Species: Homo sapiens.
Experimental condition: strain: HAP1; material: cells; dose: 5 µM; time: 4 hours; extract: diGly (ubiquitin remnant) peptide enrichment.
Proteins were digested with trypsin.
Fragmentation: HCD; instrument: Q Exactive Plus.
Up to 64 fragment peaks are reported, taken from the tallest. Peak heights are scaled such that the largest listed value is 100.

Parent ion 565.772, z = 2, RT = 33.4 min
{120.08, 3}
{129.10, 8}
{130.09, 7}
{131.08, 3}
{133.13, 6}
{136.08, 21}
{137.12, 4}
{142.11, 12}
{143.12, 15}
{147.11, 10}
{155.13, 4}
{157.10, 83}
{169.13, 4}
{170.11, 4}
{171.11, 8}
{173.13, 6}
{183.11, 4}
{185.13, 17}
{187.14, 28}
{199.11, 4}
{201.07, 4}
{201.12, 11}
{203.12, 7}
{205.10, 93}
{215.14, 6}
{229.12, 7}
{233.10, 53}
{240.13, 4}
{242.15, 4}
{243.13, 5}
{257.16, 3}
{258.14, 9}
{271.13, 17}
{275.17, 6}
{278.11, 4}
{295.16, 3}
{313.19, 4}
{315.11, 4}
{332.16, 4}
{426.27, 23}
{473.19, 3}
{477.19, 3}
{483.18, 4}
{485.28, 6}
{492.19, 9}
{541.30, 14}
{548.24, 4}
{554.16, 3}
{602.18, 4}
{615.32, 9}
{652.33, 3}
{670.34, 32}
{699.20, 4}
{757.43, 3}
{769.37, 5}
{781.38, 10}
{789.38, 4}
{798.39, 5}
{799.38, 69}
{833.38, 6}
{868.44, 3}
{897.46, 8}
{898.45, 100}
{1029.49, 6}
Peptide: TMVEEDLQR(+10.01) (secure)
Modifications: a heavy SILAC label on R9
Formula: C39[13C]6H77N9[15N]4O18S
Monoisotopic mass: 1129.5313 Da
Intensity explained: 53%
Bonds covered: 8 of 8
Precursor neutral mass: 1129.529 Da
Residues whose order the peaks leave open: none
Fragment ions: {"y1": 185.13, "internal VE-CO": 201.12, "a2": 205.10, "internal VE": 229.12, "b2": 233.10, "y2": 313.19, "b3": 332.16, "y3": 426.27, "internal VEED": 473.19, "y4": 541.30, "y5-H2O": 652.33, "y5": 670.34, "y6-H2O": 781.38, "y6": 799.38, "y7": 898.45, "y8": 1029.49}